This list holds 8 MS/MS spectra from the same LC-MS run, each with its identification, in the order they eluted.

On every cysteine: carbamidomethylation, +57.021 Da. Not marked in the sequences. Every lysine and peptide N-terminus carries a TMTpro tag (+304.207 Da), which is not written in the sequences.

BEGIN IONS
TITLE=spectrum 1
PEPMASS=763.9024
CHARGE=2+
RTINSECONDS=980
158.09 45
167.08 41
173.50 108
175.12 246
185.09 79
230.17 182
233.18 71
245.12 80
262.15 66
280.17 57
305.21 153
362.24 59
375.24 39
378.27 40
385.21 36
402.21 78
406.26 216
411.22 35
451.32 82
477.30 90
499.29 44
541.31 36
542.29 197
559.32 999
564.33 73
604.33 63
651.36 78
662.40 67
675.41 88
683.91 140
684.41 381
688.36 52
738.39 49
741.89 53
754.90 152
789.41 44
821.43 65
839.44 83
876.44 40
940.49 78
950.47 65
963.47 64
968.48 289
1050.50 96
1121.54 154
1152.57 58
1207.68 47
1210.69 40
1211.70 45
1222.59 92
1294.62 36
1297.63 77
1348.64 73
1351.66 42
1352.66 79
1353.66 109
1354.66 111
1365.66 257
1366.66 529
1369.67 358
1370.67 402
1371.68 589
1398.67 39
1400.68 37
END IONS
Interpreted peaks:
m/z 158.09: y1-17
m/z 167.08: int(PS-18)
m/z 175.12: y1
m/z 185.09: int(PS)
m/z 245.12: y2-17
m/z 262.15: y2
m/z 305.21: intact tag
m/z 375.24: y3
m/z 378.27: a1
m/z 385.21: int(PSIS)
m/z 406.26: b1
m/z 477.30: b2
m/z 541.31: y5-18
m/z 542.29: y5-17
m/z 559.32: y5
m/z 564.33: b3
m/z 651.36: b4
m/z 688.36: y6
m/z 738.39: b5
m/z 754.90: precursor-18^2
m/z 789.41: y7
m/z 821.43: b6-18
m/z 839.44: b6
m/z 876.44: y8
m/z 940.49: a7
m/z 950.47: b7-18
m/z 963.47: y9
m/z 968.48: b7
m/z 1050.50: y10
m/z 1121.54: y11
m/z 1152.57: b9
Assignment: TASSSTEPSISR
Reliability: 99%
Calculated monoisotopic mass: 1525.7909 Da
Bonds covered: 10 of 11
Precursor neutral mass: 1525.790 Da
Residues the ladder does not order: P8-S9

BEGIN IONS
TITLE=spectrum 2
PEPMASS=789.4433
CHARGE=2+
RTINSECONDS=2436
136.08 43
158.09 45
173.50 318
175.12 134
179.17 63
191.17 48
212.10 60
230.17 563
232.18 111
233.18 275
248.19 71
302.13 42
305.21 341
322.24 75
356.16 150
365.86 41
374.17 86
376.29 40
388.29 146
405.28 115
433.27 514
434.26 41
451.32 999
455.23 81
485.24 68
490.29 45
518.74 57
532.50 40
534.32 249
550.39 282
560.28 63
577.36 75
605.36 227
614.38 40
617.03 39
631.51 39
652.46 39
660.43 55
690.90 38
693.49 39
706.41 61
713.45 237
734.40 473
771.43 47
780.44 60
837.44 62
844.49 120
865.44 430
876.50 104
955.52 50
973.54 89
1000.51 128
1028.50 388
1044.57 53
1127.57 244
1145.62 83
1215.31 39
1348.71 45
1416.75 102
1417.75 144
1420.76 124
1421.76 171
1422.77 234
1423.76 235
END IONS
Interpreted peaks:
m/z 136.08: imm. Y
m/z 302.13: int(TAE)
m/z 305.21: intact tag
m/z 405.28: a1
m/z 433.27: b1
m/z 451.32: y1
m/z 534.32: b2
m/z 550.39: y2
m/z 577.36: a3
m/z 605.36: b3
m/z 706.41: a4
m/z 713.45: y3
m/z 734.40: b4
m/z 780.44: precursor-18^2
m/z 837.44: a5
m/z 844.49: y4
m/z 865.44: b5
m/z 955.52: y5-18
m/z 973.54: y5
m/z 1000.51: a6
m/z 1028.50: b6
m/z 1044.57: y6
m/z 1127.57: b7
m/z 1145.62: y7
Assignment: QTAEMYVK
Reliability: 99%
Calculated monoisotopic mass: 1576.8780 Da
Bonds covered: 7 of 7
Precursor neutral mass: 1576.872 Da
Residues the ladder does not order: none

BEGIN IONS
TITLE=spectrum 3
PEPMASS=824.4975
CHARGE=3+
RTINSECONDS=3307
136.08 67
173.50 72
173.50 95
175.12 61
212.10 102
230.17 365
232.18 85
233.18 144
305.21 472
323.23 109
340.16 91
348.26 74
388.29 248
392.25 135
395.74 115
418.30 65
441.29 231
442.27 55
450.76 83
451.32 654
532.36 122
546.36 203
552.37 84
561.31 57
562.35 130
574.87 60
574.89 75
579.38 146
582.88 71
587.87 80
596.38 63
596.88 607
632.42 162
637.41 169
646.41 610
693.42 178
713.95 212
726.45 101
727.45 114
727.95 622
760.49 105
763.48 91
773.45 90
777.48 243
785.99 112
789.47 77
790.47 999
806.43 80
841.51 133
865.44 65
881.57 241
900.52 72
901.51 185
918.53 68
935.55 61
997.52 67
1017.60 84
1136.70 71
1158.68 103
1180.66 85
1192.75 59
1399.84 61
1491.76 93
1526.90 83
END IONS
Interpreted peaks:
m/z 136.08: imm. Y
m/z 212.10: int(PN)
m/z 305.21: intact tag
m/z 340.16: int(QPN)
m/z 392.25: b1
m/z 395.74: y4^2
m/z 441.29: b3^2
m/z 451.32: y1
m/z 546.36: b5^2
m/z 562.35: y2-17
m/z 579.38: y2
m/z 587.87: b6-18^2
m/z 596.88: b6^2
m/z 637.41: b7-18^2
m/z 646.41: b7^2
m/z 693.42: y3
m/z 727.95: b8^2
m/z 773.45: y4-17
m/z 777.48: b9^2
m/z 790.47: y4
m/z 841.51: b10^2
m/z 881.57: b3
m/z 901.51: y5-17
m/z 918.53: y5
m/z 1017.60: y6
m/z 1180.66: y7
m/z 1192.75: b6
Assignment: SGKPLTVYVQPNQK
Reliability: 99%
Calculated monoisotopic mass: 2470.4729 Da
Bonds covered: 11 of 13
Precursor neutral mass: 2470.471 Da
Residues the ladder does not order: G2-K3, P4-L5

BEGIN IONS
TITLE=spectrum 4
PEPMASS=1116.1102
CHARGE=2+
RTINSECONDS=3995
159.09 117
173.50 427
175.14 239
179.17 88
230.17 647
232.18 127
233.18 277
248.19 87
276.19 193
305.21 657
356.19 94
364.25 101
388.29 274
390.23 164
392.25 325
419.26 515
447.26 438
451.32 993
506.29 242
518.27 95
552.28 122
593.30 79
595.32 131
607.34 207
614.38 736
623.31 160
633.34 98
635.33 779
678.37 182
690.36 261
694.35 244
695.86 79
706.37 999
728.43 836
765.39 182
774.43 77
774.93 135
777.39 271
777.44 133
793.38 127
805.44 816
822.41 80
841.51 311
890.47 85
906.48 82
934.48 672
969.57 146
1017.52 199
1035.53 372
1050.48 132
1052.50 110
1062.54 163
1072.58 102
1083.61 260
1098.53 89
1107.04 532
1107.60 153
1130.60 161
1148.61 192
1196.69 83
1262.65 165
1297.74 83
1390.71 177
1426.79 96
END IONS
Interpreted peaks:
m/z 305.21: intact tag
m/z 356.19: int(LNQ)
m/z 419.26: b1
m/z 451.32: y1
m/z 506.29: b2
m/z 607.34: a3
m/z 614.38: y2
m/z 635.33: b3
m/z 678.37: a4
m/z 706.37: b4
m/z 728.43: y3
m/z 777.44: a5
m/z 805.44: b5
m/z 841.51: y4
m/z 906.48: a6
m/z 934.48: b6
m/z 969.57: y5
m/z 1017.52: b7-18
m/z 1035.53: b7
m/z 1083.61: y6
m/z 1107.60: precursor-17^2
m/z 1130.60: b8-18
m/z 1148.61: b8
m/z 1196.69: y7
m/z 1262.65: b9
m/z 1297.74: y8
m/z 1390.71: b10
m/z 1426.79: y9
Assignment: NSEAVETLNQLNYK
Reliability: 99%
Calculated monoisotopic mass: 2230.2091 Da
Bonds covered: 13 of 13
Precursor neutral mass: 2230.206 Da
Residues the ladder does not order: none

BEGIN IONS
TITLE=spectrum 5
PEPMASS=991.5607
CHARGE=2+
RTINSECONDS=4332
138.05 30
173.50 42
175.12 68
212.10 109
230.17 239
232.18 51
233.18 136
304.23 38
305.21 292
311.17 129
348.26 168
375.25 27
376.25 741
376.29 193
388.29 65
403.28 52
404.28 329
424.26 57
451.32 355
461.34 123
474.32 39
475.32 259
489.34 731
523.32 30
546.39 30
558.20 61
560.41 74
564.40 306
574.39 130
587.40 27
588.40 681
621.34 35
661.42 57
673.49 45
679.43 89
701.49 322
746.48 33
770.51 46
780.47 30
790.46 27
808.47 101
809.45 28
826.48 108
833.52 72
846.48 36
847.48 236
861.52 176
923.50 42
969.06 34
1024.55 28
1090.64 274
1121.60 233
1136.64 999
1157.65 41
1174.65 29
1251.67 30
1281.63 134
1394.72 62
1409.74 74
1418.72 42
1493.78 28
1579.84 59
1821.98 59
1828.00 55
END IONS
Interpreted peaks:
m/z 305.21: intact tag
m/z 348.26: a1
m/z 376.25: b1
m/z 451.32: y1
m/z 461.34: a2
m/z 489.34: b2
m/z 546.39: y2-18
m/z 558.20: int(PTDED)
m/z 560.41: a3
m/z 564.40: y2
m/z 588.40: b3
m/z 661.42: y3-18
m/z 673.49: a4
m/z 679.43: y3
m/z 701.49: b4
m/z 790.46: y4-18
m/z 808.47: y4
m/z 833.52: a5
m/z 861.52: b5
m/z 923.50: y5
m/z 1024.55: y6
m/z 1121.60: y7
m/z 1174.65: b8
m/z 1281.63: y8
m/z 1394.72: y9
m/z 1418.72: b10
m/z 1493.78: y10
Assignment: AIVICPTDEDLK
Reliability: 99%
Calculated monoisotopic mass: 1981.1051 Da
Bonds covered: 11 of 11
Precursor neutral mass: 1981.107 Da
Residues the ladder does not order: none

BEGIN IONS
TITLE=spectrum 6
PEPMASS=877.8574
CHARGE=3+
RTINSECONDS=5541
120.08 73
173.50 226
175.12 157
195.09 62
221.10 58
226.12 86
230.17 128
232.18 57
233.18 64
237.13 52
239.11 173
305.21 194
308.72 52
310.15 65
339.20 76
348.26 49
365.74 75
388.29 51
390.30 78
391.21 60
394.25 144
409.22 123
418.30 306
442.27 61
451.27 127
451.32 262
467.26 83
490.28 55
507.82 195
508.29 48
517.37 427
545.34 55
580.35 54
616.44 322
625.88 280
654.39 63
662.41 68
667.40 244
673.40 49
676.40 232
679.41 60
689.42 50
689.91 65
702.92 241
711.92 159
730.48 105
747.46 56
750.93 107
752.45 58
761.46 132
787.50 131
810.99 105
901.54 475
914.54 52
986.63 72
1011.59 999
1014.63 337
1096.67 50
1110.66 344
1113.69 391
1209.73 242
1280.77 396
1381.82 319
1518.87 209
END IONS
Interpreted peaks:
m/z 175.12: y1
m/z 221.10: int(HT-18)
m/z 226.12: int(PQ)
m/z 237.13: int(VH)
m/z 239.11: int(HT)
m/z 305.21: intact tag
m/z 310.15: int(HTA)
m/z 339.20: int(PQL)
m/z 390.30: a1
m/z 409.22: int(VHTA)
m/z 418.30: b1
m/z 467.26: int(PQLQ)
m/z 517.37: b2
m/z 545.34: y5
m/z 580.35: int(PQLQL)
m/z 616.44: b3
m/z 625.88: b9^2
m/z 667.40: b10-18^2
m/z 673.40: y6
m/z 676.40: b10^2
m/z 679.41: int(PQLQLV)
m/z 702.92: b11-18^2
m/z 711.92: b11^2
m/z 730.48: b4
m/z 750.93: y14-18^2
m/z 752.45: b12-18^2
m/z 761.46: b12^2
m/z 787.50: b5
m/z 810.99: b13^2
m/z 901.54: b6
m/z 914.54: y8
m/z 986.63: a7
m/z 1011.59: y9
m/z 1014.63: b7
m/z 1096.67: b8-17
m/z 1110.66: y10
m/z 1113.69: b8
m/z 1209.73: y11
m/z 1280.77: y12
m/z 1381.82: y13
m/z 1518.87: y14
Assignment: LVVNGNLVHTAVVPQLQLVASR
Reliability: 99%
Calculated monoisotopic mass: 2630.5556 Da
Bonds covered: 17 of 21
Precursor neutral mass: 2630.550 Da
Residues the ladder does not order: Q15-L16, L18-S21

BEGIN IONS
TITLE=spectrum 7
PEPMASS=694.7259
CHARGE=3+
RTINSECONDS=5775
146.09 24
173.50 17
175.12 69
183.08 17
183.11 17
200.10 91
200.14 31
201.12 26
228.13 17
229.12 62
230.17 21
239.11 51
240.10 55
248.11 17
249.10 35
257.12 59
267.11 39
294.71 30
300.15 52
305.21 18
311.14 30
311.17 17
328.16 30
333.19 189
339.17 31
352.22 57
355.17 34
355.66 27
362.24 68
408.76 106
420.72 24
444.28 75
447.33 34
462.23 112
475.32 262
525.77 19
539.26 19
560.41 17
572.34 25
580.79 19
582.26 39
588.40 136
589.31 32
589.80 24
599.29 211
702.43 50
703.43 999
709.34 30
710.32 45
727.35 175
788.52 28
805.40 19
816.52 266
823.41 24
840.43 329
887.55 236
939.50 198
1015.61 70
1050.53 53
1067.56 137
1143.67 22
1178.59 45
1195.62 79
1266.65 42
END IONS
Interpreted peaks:
m/z 175.12: y1
m/z 200.10: int(AQ)
m/z 200.14: int(QV-28)
m/z 201.12: int(LD-28)
m/z 228.13: int(QV)
m/z 229.12: int(LD)
m/z 239.11: int(HE-28)
m/z 249.10: int(HE-18)
m/z 257.12: int(QQ)
m/z 267.11: int(HE)
m/z 300.15: y5^2
m/z 305.21: intact tag
m/z 328.16: int(AQQ)
m/z 333.19: y3
m/z 355.17: y6-18^2
m/z 355.66: y6-17^2
m/z 362.24: b1
m/z 420.72: y7^2
m/z 447.33: a2
m/z 462.23: y4
m/z 475.32: b2
m/z 525.77: y9-17^2
m/z 560.41: a3
m/z 582.26: y5-17
m/z 588.40: b3
m/z 589.31: y10-18^2
m/z 589.80: y10-17^2
m/z 599.29: y5
m/z 703.43: b4
m/z 709.34: y6-18
m/z 710.32: y6-17
m/z 727.35: y6
m/z 788.52: a5
m/z 816.52: b5
m/z 823.41: y7-17
m/z 840.43: y7
m/z 887.55: b6
m/z 939.50: y8
m/z 1015.61: b7
m/z 1050.53: y9-17
m/z 1067.56: y9
m/z 1143.67: b8
m/z 1178.59: y10-17
m/z 1195.62: y10
m/z 1266.65: y11
Assignment: GLLDLAQQVLQHEGTR
Reliability: 99%
Calculated monoisotopic mass: 2081.1554 Da
Bonds covered: 14 of 15
Precursor neutral mass: 2081.156 Da
Residues the ladder does not order: G14-T15

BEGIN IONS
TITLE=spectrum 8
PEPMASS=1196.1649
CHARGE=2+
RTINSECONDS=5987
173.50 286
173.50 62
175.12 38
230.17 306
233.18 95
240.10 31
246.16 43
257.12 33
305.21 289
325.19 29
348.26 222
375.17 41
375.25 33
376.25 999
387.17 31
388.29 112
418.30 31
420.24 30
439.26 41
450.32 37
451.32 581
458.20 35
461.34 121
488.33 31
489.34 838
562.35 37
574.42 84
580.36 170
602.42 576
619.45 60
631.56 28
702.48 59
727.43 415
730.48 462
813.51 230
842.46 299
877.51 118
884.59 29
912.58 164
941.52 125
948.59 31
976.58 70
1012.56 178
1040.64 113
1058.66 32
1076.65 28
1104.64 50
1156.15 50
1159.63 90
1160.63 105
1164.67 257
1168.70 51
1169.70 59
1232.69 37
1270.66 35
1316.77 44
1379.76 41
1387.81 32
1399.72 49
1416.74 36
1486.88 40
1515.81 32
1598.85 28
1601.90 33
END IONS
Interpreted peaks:
m/z 257.12: int(QQ)
m/z 305.21: intact tag
m/z 348.26: a1
m/z 375.17: int(QM[+15.9949]V)
m/z 376.25: b1
m/z 451.32: y1
m/z 461.34: a2
m/z 489.34: b2
m/z 562.35: y2-18
m/z 574.42: a3
m/z 580.36: y2
m/z 602.42: b3
m/z 702.48: a4
m/z 727.43: y3
m/z 730.48: b4
m/z 813.51: b5-64
m/z 842.46: y4
m/z 877.51: b5
m/z 912.58: b6-64
m/z 941.52: y5
m/z 948.59: a6
m/z 976.58: b6
m/z 1012.56: y6
m/z 1040.64: b7-64
m/z 1076.65: a7
m/z 1104.64: b7
m/z 1159.63: y7
m/z 1160.63: y7 13C
m/z 1168.70: b8-64
m/z 1169.70: b8-64 13C
m/z 1232.69: b8
m/z 1270.66: y8-17
m/z 1379.76: b9
Assignment: ALLQM[+15.9949]VQQFAVDFEK
Reliability: 99%
Calculated monoisotopic mass: 2390.3165 Da
Bonds covered: 14 of 14
Precursor neutral mass: 2390.315 Da
Residues the ladder does not order: none

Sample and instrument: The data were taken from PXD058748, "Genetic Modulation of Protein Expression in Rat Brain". In terms of species, the sample is from Rattus norvegicus. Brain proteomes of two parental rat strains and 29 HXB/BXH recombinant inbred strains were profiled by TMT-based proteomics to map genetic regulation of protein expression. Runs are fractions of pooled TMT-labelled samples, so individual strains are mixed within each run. The peptides come from proteins digested with trypsin. The mass spectrometer used was Orbitrap Fusion, with HCD as the fragmentation method.